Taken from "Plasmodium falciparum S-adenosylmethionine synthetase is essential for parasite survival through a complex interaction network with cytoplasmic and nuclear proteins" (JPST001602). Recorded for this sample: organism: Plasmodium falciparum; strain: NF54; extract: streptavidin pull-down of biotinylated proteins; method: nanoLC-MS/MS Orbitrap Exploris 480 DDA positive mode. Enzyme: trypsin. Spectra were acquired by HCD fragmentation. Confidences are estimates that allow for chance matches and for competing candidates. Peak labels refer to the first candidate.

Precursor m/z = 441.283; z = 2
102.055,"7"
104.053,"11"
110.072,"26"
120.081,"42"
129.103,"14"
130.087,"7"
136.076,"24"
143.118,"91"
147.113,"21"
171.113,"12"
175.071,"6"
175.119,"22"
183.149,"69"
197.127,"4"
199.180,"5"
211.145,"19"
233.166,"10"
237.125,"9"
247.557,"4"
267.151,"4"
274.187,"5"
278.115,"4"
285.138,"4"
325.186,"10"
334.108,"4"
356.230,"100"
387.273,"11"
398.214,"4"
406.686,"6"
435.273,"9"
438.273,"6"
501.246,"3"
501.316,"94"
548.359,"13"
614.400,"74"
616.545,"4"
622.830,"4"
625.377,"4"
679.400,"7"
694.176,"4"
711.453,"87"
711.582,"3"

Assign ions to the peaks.
y_1 at 175.119, y_2 at 274.187, y_3 at 387.273, y_4 at 501.316, y_5 at 614.400, y_6 at 711.453, y_6^2 at 356.230, b_2 at 171.113, a_2 at 143.118, internal-IP-CO at 183.149, internal-IP at 211.145, internal-PLN at 325.186, internal-IPLN at 438.273

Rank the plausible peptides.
{"GIPLNLVR": "99%"}

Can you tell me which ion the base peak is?
Peak at m/z 356.230, assigned y_6^2: the last 6 residues (PLNLVR), charge 2+.